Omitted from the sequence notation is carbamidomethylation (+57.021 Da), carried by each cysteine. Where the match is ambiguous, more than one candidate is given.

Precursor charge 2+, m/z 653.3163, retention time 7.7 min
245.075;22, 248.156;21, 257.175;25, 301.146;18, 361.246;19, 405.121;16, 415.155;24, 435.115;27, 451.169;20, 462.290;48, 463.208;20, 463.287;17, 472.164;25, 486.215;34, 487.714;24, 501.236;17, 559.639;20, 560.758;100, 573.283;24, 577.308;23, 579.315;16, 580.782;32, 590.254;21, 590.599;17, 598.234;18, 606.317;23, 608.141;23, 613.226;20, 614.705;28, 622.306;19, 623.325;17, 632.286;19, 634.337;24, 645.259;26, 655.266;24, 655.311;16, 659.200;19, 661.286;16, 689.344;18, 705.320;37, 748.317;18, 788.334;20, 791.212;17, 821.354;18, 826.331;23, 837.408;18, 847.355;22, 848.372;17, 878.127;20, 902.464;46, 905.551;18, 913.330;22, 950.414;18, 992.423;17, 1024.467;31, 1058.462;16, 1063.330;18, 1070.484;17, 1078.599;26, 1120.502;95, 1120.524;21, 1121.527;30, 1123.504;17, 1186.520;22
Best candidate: GKPGEMEDTLTK (99%)
Precursor mass error: -7.8 ppm; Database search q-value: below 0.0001; Neutral mass: 1304.618 Da; Order not shown by the fragments: G1-K2, P3-E5, M6-E7, T11-K12
Matched peaks: 248.156 -> y2+ | 361.246 -> y3+ | 462.290 -> y4+ | 560.758 -> y10++ | 577.308 -> y5+ | 689.344 -> y6-NH3+ | 826.331 -> b8-H2O+ | 837.408 -> y7+ | 1058.462 -> b10+ | 1120.524 -> y10+

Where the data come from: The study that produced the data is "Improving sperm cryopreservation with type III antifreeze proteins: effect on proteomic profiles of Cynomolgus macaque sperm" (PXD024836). The sample: organism: Macaca fascicularis; material: sperm. enzyme=trypsin. The mass spectrometer was timsTOF Pro.